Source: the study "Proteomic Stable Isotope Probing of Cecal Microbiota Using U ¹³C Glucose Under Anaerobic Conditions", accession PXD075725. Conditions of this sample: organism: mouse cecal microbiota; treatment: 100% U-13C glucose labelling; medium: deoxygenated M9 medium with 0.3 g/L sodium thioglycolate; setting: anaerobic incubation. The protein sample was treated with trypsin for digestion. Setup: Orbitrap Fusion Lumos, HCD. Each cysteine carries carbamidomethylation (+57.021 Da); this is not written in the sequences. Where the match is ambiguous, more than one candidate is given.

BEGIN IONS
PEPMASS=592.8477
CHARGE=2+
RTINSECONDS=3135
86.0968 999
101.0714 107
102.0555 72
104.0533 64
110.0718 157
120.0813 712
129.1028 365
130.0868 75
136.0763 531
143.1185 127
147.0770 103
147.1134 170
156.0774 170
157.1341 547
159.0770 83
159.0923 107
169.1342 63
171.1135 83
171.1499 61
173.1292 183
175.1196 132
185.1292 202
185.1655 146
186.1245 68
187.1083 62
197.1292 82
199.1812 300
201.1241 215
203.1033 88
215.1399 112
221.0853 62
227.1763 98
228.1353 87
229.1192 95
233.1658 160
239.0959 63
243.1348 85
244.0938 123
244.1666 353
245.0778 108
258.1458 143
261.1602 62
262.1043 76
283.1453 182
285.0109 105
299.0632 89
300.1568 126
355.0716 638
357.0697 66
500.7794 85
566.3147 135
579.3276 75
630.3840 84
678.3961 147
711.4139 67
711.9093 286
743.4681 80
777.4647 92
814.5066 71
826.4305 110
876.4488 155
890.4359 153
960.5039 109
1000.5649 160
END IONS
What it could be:
#1 ALDAAILQIEK: confident
Modified residues: none
Precursor error: -0.3 ppm
Backbone bonds with an ion: 6 of 10
Neutral mass: 1183.681 Da
Annotated peaks: y1 +K (147.11) | y5 (630.38) | y6 +I (743.47) | y7 +A (814.51) | y9 +DA (1000.56) | b2 +AL (185.13) | b3 +D (300.16) | y1-H2O (129.10) | y1-NH3 (130.09) | y2-H2O (258.15) | a2 (157.13) | immonium L/I (86.10) | immonium Q (101.07) | immonium E (102.06)